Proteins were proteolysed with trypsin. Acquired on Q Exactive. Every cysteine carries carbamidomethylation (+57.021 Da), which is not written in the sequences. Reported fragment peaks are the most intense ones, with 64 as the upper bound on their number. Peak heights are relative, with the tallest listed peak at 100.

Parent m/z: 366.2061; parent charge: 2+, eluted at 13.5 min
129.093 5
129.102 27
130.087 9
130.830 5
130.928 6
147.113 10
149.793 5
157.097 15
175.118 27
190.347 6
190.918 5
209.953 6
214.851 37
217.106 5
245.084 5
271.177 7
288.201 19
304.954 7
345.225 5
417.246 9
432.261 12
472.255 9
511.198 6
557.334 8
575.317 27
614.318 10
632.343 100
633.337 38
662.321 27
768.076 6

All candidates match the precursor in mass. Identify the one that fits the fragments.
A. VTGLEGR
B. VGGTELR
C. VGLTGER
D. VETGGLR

B
The number of matched b and y ions is 2 for A, 6 for B, 4 for C and 4 for D.

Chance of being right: 0.98
Peaks accounted for: 175.118 -> y1 +R, 288.201 -> y2 +L, 417.246 -> y3 +E, 575.317 -> y5 +GT, 632.343 -> y6 +G, 157.097 -> b2 +VG, 271.177 -> y2-NH3, 614.318 -> y6-H2O, 129.102 -> a2